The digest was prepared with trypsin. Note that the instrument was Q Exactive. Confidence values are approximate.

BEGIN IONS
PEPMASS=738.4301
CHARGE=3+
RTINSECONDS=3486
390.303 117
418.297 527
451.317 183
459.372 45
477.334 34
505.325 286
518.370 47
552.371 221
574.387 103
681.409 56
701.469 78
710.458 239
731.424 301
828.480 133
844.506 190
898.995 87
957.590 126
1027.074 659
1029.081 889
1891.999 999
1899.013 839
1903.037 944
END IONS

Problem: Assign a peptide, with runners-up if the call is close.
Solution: {"(tmtpro)-LSPELLNTGRFETK(tmtpro)": 0.99}

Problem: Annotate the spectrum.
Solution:
y1: 451.317
y2: 552.371
y3: 681.409
y4: 828.480
b1: 418.297
b2: 505.325
b4: 731.424
b5: 844.506
b6: 957.590
a1: 390.303
a2: 477.334
a3: 574.387

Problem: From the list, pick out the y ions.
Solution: y1, y2, y3 and y4.

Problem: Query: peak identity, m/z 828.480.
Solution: The peak at m/z 828.480 comes from y4, that is, the last 4 residues (FETK), charge 1+.

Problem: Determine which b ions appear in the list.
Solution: b1, b2, b4, b5 and b6.